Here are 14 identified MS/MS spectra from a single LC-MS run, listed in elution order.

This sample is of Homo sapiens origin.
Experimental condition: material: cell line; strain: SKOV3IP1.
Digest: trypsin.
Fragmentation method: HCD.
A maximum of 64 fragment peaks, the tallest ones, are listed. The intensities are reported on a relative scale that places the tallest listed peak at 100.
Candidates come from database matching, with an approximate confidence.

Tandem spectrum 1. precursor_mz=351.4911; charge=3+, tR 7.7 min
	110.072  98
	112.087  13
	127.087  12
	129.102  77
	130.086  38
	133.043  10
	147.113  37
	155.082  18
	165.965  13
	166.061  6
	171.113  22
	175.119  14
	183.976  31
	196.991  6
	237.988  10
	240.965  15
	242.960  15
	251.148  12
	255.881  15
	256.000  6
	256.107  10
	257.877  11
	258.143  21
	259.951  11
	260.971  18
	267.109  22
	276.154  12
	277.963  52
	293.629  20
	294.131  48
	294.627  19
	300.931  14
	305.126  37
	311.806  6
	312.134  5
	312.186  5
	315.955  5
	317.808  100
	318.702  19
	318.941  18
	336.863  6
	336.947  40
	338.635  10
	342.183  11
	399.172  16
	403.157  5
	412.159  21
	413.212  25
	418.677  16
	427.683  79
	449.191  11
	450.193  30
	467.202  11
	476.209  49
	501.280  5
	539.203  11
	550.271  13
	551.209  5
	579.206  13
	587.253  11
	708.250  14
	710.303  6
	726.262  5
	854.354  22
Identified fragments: 147.113 is y1, 276.154 is y2, 413.212 is y3, 550.271 is y4, 710.303 is y5, 399.172 is y6++, 854.354 is y7, 427.683 is y7++, 476.209 is y8++, 317.808 is y8+++, 129.102 is y1-H2O, 130.086 is y1-NH3, 258.143 is y2-H2O, 418.677 is y7-H2O++, 467.202 is y8-H2O++, 171.113 is a2, 539.203 is PGSC(cam)H internal, 110.072 is imm. H, 133.043 is imm. C(cam)
First choice: TPGSC(cam)HHEK
Assignment confidence: almost certain, 99%
Protein's organism: Homo sapiens | Observed mass: 1051.451 Da

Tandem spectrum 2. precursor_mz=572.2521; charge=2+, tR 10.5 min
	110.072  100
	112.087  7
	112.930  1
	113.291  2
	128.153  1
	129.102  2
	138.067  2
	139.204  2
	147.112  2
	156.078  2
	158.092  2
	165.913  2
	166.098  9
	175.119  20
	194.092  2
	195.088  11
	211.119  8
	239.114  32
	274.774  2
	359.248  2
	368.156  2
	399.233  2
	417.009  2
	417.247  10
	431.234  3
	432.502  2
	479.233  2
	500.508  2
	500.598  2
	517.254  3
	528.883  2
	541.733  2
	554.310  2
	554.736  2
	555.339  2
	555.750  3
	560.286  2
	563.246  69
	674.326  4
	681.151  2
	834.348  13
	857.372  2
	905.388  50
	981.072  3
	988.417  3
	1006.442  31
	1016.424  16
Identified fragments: 175.119 is y1, 431.234 is y3, 560.286 is y4, 674.326 is y5, 834.348 is y6, 905.388 is y7, 1006.442 is y8, 239.114 is b2, 158.092 is y1-NH3, 988.417 is y8-H2O, 211.119 is a2, 563.246 is p-H2O++, 110.072 is imm. H, 112.087 is imm. R-NH3
First choice: HTAC(cam)NEQQR
Assignment confidence: almost certain, 99%
Protein's organism: Homo sapiens | Observed mass: 1142.490 Da

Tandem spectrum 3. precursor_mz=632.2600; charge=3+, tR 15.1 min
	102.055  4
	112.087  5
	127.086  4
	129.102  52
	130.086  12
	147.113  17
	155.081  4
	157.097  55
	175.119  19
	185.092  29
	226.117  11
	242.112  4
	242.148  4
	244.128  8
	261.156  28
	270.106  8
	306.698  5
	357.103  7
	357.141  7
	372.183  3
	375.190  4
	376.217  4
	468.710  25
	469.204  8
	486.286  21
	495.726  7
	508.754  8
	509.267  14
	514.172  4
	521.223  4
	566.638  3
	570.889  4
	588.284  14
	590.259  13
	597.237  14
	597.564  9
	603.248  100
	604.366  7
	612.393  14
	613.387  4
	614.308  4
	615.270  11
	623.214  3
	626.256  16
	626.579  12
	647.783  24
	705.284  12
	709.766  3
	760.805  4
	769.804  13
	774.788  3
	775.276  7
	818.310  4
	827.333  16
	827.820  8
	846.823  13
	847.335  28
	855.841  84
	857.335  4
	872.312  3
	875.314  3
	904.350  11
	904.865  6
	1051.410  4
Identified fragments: 147.113 is y1, 261.156 is y2, 468.710 is y7++, 590.259 is y9++, 647.783 is y10++, 705.284 is y11++, 769.804 is y12++, 827.333 is y13++, 855.841 is y14++, 904.350 is y15++, 603.248 is y15+++, 185.092 is b2, 242.112 is b3, 357.141 is b4, 129.102 is y1-H2O, 130.086 is y1-NH3, 244.128 is y2-NH3, 372.183 is y3-H2O, 760.805 is y12-H2O++, 818.310 is y13-H2O++, 846.823 is y14-H2O++, 847.335 is y14-NH3++, 157.097 is a2, 626.256 is p-H2O+++, 626.579 is p-NH3+++, 127.086 is PG-CO internal, 155.081 is PG internal, 270.106 is PGD internal, 102.055 is imm. E
First choice: SPGDEDDKDC(cam)KEEENK
Assignment confidence: almost certain, 99%
Protein's organism: Homo sapiens | Observed mass: 1893.758 Da

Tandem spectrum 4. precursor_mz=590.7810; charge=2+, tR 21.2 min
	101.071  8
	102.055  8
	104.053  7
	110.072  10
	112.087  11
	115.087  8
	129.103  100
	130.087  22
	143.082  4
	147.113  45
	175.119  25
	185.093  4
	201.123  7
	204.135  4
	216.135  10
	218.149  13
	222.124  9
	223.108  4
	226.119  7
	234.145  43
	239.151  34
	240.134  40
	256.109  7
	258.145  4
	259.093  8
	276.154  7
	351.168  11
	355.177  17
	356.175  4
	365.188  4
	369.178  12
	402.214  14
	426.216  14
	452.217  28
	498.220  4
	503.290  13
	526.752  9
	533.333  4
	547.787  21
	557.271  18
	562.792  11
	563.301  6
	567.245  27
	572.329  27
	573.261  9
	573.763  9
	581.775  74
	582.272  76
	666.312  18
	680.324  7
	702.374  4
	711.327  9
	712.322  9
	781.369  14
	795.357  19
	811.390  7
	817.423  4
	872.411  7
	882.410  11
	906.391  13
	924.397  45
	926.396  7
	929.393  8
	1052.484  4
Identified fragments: 147.113 is y1, 234.145 is y2, 365.188 is y3, 452.217 is y4, 567.245 is y5, 666.312 is y6, 795.357 is y7, 924.397 is y8, 1052.484 is y9, 526.752 is y9++, 129.103 is y1-H2O, 130.087 is y1-NH3, 216.135 is y2-H2O, 906.391 is y8-H2O, 239.151 is b2-H2O, 240.134 is b2-NH3, 369.178 is b3-NH3, 498.220 is b4-NH3, 711.327 is b6-H2O, 712.322 is b6-NH3, 101.071 is a1, 581.775 is p-H2O++, 582.272 is p-NH3++, 258.145 is KE internal, 259.093 is EE internal, 102.055 is imm. E, 104.053 is imm. M
First choice: QKEEVDSMSK
Assignment confidence: almost certain, 99%
Protein's organism: Homo sapiens | Observed mass: 1179.547 Da

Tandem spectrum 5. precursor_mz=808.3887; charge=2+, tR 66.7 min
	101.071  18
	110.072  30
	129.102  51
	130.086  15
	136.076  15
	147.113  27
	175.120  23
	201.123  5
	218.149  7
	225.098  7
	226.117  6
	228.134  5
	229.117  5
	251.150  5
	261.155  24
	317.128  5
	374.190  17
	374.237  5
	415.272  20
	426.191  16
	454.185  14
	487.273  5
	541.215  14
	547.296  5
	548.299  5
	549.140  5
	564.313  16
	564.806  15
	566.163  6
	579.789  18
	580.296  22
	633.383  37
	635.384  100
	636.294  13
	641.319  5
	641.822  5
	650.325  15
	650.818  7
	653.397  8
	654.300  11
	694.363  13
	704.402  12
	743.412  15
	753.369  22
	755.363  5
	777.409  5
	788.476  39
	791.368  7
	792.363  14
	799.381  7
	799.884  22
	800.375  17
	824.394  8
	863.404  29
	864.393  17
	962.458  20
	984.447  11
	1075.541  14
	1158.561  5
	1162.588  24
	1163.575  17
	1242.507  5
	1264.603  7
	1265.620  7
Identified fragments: 147.113 is y1, 261.155 is y2, 374.237 is y3, 792.363 is y7, 863.404 is y8, 962.458 is y9, 1075.541 is y10, 1162.588 is y11, 650.325 is y12++, 317.128 is b3, 454.185 is b4, 541.215 is b5, 654.300 is b6, 753.369 is b7, 824.394 is b8, 984.447 is b9, 129.102 is y1-H2O, 130.086 is y1-NH3, 641.319 is y12-H2O++, 641.822 is y12-NH3++, 636.294 is b6-H2O, 426.191 is a4, 799.381 is p-H2O++, 799.884 is p-NH3++, 101.071 is imm. Q, 110.072 is imm. H
First choice: MGQHSLVAC(cam)SGNLNK
Assignment confidence: almost certain, 99%
Protein's organism: Homo sapiens | Observed mass: 1614.763 Da

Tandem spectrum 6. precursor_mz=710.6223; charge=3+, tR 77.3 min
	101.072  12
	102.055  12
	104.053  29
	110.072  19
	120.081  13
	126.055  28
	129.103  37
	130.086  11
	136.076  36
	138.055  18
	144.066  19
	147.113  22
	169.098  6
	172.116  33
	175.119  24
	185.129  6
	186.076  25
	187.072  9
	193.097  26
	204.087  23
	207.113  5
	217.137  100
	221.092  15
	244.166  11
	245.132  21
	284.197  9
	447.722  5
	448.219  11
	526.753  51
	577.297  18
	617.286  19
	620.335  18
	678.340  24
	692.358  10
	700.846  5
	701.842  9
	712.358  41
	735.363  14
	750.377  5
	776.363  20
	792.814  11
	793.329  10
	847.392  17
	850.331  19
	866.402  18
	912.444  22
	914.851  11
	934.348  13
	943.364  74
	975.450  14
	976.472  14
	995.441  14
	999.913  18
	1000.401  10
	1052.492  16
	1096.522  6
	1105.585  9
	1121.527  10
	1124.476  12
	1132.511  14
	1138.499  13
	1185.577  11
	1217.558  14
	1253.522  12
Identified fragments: 147.113 is y1, 620.335 is y5, 735.363 is y6, 866.402 is y7, 995.441 is y8, 1124.476 is y9, 1253.522 is y10, 792.814 is y13++, 850.331 is y14++, 914.851 is y15++, 943.364 is y16++, 999.913 is y17++, 245.132 is b2, 129.103 is y1-H2O, 130.086 is y1-NH3, 934.348 is y16-H2O++, 217.137 is a2, 102.055 is imm. E, 104.053 is imm. M
First choice: MLGEDSDEEEEMDTSERK
Assignment confidence: almost certain, 99%
Protein's organism: Homo sapiens | Observed mass: 2128.845 Da

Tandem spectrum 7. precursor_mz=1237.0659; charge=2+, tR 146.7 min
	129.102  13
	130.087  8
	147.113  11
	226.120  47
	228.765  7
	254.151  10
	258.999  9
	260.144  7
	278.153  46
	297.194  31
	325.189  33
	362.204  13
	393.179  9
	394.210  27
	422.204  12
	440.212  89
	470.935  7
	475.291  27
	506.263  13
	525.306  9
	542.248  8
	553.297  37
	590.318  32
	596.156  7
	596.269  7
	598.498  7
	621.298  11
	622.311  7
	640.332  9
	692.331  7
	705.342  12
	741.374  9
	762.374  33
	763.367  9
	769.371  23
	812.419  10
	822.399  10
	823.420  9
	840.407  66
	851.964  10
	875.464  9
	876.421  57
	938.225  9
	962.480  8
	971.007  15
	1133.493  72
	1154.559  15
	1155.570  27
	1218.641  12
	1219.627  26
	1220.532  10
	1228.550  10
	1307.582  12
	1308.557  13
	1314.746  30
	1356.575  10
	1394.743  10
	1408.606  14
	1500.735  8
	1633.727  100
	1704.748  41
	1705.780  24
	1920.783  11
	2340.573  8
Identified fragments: 147.113 is y1, 278.153 is y2, 393.179 is y3, 506.263 is y4, 621.298 is y5, 692.331 is y6, 876.421 is y8, 1133.493 is y10, 1220.532 is y11, 1307.582 is y12, 1408.606 is y13, 1633.727 is y15, 1704.748 is y16, 226.120 is b3, 325.189 is b4, 440.212 is b5, 553.297 is b6, 640.332 is b7, 769.371 is b8, 840.407 is b9, 129.102 is y1-H2O, 130.087 is y1-NH3, 260.144 is y2-H2O, 422.204 is b5-H2O, 622.311 is b7-H2O, 822.399 is b9-H2O, 297.194 is a4, 525.306 is a6, 741.374 is a8, 812.419 is a9, 1228.550 is p-NH3++
First choice: PAGVDISEAPQTSSPC(cam)PSADIDMK
Assignment confidence: almost certain, 99%
Protein's organism: Homo sapiens | Observed mass: 2472.117 Da

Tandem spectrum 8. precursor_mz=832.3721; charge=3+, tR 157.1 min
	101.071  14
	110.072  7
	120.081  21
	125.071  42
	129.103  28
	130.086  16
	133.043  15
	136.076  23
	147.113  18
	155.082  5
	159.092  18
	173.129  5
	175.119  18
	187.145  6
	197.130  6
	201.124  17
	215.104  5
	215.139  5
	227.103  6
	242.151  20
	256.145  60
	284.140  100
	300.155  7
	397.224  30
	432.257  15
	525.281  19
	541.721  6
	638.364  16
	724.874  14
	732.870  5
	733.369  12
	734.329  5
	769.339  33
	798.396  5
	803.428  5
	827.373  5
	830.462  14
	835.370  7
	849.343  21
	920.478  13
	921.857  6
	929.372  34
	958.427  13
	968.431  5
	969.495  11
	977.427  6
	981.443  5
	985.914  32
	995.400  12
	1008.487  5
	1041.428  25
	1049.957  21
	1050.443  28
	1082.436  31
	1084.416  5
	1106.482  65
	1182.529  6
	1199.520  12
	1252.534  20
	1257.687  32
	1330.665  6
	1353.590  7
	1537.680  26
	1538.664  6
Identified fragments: 147.113 is y1, 432.257 is y3, 835.370 is y6, 995.400 is y7, 1082.436 is y8, 541.721 is y8++, 1252.534 is y10, 1353.590 is y11, 1537.680 is y13, 769.339 is y13++, 929.372 is y15++, 985.914 is y16++, 1106.482 is y18++, 1199.520 is y19++, 284.140 is b2, 397.224 is b3, 525.281 is b4, 638.364 is b5, 798.396 is b6, 958.427 is b7, 129.103 is y1-H2O, 130.086 is y1-NH3, 1041.428 is y17-NH3++, 256.145 is a2, 173.129 is LS-CO internal, 201.124 is LS internal, 242.151 is LQ internal, 101.071 is imm. Q, 133.043 is imm. C(cam), 159.092 is imm. W
First choice: PWLQLC(cam)C(cam)PSTGLSC(cam)QC(cam)DREK
Assignment confidence: almost certain, 99%
Protein's organism: Homo sapiens | Observed mass: 2494.094 Da

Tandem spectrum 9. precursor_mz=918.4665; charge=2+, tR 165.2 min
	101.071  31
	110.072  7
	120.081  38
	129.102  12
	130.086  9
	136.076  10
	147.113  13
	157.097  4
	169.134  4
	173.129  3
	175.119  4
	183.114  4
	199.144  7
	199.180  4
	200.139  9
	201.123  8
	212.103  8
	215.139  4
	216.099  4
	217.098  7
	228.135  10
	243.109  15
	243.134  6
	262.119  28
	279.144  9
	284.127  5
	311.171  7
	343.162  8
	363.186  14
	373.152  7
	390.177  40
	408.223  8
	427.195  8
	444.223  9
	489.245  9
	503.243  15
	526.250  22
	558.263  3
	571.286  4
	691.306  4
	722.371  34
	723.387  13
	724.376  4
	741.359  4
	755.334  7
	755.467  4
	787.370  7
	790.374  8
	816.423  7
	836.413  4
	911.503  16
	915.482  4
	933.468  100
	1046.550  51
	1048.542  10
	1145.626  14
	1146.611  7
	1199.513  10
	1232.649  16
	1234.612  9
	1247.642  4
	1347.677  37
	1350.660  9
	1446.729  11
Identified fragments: 147.113 is y1, 363.186 is y3, 526.250 is y4, 722.371 is y6, 836.413 is y7, 933.468 is y8, 1046.550 is y9, 1145.626 is y10, 1232.649 is y11, 1347.677 is y12, 262.119 is b2, 390.177 is b3, 489.245 is b4, 691.306 is b6, 790.374 is b7, 129.102 is y1-H2O, 130.086 is y1-NH3, 373.152 is b3-NH3, 200.139 is QV-CO internal, 212.103 is PN internal, 228.135 is QV internal, 243.109 is NQ internal, 311.171 is NPV internal, 343.162 is QVD internal, 408.223 is PNPV internal, 571.286 is PNPVY internal, 101.071 is imm. Q, 120.081 is imm. F, 136.076 is imm. Y
First choice: FNQVDSVLPNPVYSEK
Assignment confidence: almost certain, 99%
Protein's organism: Homo sapiens | Observed mass: 1834.918 Da

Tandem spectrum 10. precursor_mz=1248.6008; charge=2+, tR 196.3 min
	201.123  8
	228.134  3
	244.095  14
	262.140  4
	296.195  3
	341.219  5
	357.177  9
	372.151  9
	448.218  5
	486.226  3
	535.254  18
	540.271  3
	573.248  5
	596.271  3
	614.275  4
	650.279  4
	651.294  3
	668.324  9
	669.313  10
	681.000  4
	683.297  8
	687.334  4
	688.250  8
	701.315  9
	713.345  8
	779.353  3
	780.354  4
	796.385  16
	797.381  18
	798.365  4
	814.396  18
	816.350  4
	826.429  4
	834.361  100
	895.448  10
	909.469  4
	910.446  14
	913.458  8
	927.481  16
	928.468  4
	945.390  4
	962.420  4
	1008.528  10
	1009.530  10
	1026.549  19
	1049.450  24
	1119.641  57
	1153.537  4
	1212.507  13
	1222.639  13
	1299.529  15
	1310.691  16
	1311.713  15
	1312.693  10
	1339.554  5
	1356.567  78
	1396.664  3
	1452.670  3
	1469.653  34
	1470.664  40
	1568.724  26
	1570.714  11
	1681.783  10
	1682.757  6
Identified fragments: 262.140 is y2, 448.218 is y3, 535.254 is y4, 650.279 is y5, 834.361 is y7, 962.420 is y8, 1049.450 is y9, 1212.507 is y10, 1299.529 is y11, 1356.567 is y12, 1469.653 is y13, 1568.724 is y14, 1681.783 is y15, 201.123 is b2, 814.396 is b7, 927.481 is b8, 1026.549 is b9, 816.350 is y7-H2O, 945.390 is y8-NH3, 1339.554 is y12-NH3, 296.195 is b3-H2O, 540.271 is b5-NH3, 668.324 is b6-H2O, 669.313 is b6-NH3, 796.385 is b7-H2O, 909.469 is b8-H2O, 910.446 is b8-NH3, 1008.528 is b9-H2O, 1009.530 is b9-NH3, 244.095 is EN internal, 341.219 is QLV internal, 357.177 is IEN internal, 372.151 is NEQ internal, 797.381 is b7-H2O M+1, 1470.664 is y13 M+1
First choice: ISIENEQLVIGSYSQPSDSWDK isolated at M+1
Assignment confidence: highly likely, 90%
Protein's organism: Homo sapiens | Observed mass: 2495.187 Da (M+1 peak)

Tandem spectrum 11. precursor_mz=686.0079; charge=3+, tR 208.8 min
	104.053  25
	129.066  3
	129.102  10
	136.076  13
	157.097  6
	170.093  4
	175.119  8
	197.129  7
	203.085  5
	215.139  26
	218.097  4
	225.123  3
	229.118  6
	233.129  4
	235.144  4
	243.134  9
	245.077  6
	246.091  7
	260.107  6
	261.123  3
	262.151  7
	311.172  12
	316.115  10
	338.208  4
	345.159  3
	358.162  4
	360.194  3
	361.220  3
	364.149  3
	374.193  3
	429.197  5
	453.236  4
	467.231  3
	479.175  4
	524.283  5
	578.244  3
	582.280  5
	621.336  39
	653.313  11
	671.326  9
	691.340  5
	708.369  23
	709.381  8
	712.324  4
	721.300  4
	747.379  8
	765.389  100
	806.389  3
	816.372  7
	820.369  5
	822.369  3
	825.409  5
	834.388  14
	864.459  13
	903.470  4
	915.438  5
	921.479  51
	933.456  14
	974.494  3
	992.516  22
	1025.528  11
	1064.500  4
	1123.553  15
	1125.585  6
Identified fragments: 175.119 is y1, 262.151 is y2, 361.220 is y3, 524.283 is y4, 621.336 is y5, 311.172 is y5++, 708.369 is y6, 765.389 is y7, 864.459 is y8, 921.479 is y9, 992.516 is y10, 1123.553 is y11, 243.134 is b2, 671.326 is b6, 834.388 is b7, 933.456 is b8, 1064.500 is b9, 691.340 is y6-NH3, 747.379 is y7-H2O, 374.193 is y7-H2O++, 903.470 is y9-H2O, 225.123 is b2-H2O, 338.208 is b3-H2O, 453.236 is b4-H2O, 582.280 is b5-H2O, 653.313 is b6-H2O, 816.372 is b7-H2O, 915.438 is b8-H2O, 215.139 is a2, 806.389 is a7, 129.066 is AG internal, 129.102 is GV-CO internal, 157.097 is GV internal, 203.085 is MA internal, 229.118 is LD internal, 233.129 is PY-CO internal, 245.077 is DE internal, 260.107 is MAG internal, 261.123 is PY internal, 316.115 is DEA internal, 358.162 is LDE internal, 360.194 is PYV internal, 364.149 is EAY internal, 429.197 is LDEA internal, 479.175 is DEAY internal, 104.053 is imm. M, 136.076 is imm. Y
First choice: EILDEAYVMAGVGSPYVSR
Assignment confidence: almost certain, 99%
Protein's organism: Homo sapiens | Observed mass: 2055.002 Da
Probable co-eluting peptide: NMVSILSSFESR/2 at m/z 685.34, with 246.091 is b2, 345.159 is b3, 712.324 is y6, 825.409 is y7, 1025.528 is y9

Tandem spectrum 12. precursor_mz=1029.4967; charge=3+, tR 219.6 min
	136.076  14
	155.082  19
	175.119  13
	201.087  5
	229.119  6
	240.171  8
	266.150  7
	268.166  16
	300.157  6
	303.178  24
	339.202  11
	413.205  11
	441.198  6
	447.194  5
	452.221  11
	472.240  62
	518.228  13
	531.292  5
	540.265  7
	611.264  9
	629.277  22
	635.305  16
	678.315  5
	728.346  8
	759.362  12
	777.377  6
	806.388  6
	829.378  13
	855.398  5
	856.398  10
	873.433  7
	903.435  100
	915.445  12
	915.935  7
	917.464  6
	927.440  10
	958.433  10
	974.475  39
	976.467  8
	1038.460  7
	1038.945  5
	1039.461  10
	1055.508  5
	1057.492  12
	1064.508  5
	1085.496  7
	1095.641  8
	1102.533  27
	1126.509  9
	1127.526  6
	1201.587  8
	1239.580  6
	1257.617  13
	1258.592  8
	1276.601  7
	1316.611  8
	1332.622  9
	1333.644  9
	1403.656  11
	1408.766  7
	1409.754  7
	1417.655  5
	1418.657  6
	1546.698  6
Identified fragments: 175.119 is y1, 303.178 is y3, 531.292 is y5, 266.150 is y5++, 806.388 is y8, 903.435 is y9, 452.221 is y9++, 974.475 is y10, 1102.533 is y11, 1201.587 is y12, 1316.611 is y13, 1417.655 is y14, 1546.698 is y15, 915.445 is y18++, 201.087 is b2, 300.157 is b3, 447.194 is b4, 518.228 is b5, 829.378 is b8, 958.433 is b9, 1057.492 is b10, 1257.617 is b12, 1085.496 is y11-NH3, 1276.601 is y25-NH3++, 1039.461 is b10-H2O, 1126.509 is b11-H2O, 1239.580 is b12-H2O, 155.082 is PG internal, 229.119 is EV internal, 413.205 is PSVE internal, 441.198 is PDVE internal, 540.265 is PDVEV internal, 629.277 is PSVETD internal, 1418.657 is y14 M+1
First choice: AEVM(ox)APDVEVSLPSVETDVQAPGSMLDGAR
Assignment confidence: almost certain, 99%
Protein's organism: Homo sapiens | Observed mass: 3085.468 Da

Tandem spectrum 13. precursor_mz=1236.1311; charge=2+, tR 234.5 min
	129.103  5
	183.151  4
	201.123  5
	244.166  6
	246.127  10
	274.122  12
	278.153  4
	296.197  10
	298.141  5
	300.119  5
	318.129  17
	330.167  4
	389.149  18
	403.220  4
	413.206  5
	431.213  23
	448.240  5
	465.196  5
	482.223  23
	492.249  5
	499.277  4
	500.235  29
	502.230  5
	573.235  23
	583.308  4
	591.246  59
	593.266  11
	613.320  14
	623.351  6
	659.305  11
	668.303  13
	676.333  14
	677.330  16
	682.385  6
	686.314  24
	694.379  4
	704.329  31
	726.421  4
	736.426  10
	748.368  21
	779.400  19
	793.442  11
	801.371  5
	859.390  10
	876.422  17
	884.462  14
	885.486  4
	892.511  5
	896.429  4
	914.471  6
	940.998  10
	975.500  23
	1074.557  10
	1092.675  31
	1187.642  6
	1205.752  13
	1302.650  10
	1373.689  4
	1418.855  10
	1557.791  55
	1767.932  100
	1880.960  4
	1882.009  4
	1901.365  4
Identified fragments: 278.153 is y2, 492.249 is y4, 677.330 is y6, 748.368 is y7, 876.422 is y8, 975.500 is y9, 1074.557 is y10, 1187.642 is y11, 1302.650 is y12, 1373.689 is y13, 1557.791 is y15, 779.400 is y15++, 1767.932 is y17, 884.462 is y17++, 940.998 is y18++, 318.129 is b3, 431.213 is b4, 591.246 is b5, 704.329 is b6, 801.371 is b7, 914.471 is b8, 129.103 is y1-H2O, 659.305 is y6-H2O, 859.390 is y8-NH3, 300.119 is b3-H2O, 413.206 is b4-H2O, 573.235 is b5-H2O, 686.314 is b6-H2O, 403.220 is a4, 676.333 is a6, 246.127 is LC(cam)-CO internal, 274.122 is LC(cam) internal, 330.167 is TDL internal, 389.149 is DLC(cam) internal, 502.230 is DLC(cam)I internal, 583.308 is PSADLV internal
First choice: TTDLC(cam)IPLPSADLVVQAGQVDMK
Assignment confidence: almost certain, 99%
Protein's organism: Homo sapiens | Observed mass: 2470.248 Da

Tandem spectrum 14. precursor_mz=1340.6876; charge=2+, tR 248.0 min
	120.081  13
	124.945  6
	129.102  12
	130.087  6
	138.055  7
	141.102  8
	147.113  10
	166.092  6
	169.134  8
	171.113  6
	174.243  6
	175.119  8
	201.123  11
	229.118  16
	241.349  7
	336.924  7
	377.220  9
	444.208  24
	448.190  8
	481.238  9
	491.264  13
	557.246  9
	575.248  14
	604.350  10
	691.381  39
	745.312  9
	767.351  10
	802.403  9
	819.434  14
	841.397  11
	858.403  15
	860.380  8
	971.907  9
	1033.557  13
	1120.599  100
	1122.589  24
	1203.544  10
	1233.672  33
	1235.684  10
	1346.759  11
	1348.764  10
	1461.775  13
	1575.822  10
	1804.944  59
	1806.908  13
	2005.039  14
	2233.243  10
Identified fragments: 147.113 is y1, 377.220 is y3, 491.264 is y4, 604.350 is y5, 691.381 is y6, 819.434 is y7, 1033.557 is y9, 1120.599 is y10, 1233.672 is y11, 1346.759 is y12, 1461.775 is y13, 1575.822 is y14, 1804.944 is y16, 2005.039 is y18, 229.118 is b2, 444.208 is b4, 575.248 is b5, 129.102 is y1-H2O, 130.087 is y1-NH3, 802.403 is y7-NH3, 557.246 is b5-H2O, 745.312 is b7-H2O, 858.403 is b8-H2O, 201.123 is a2
First choice: DLSQMTSITQNDIISTLQSLNMVK
Assignment confidence: almost certain, 99%
Protein's organism: Homo sapiens | Observed mass: 2679.361 Da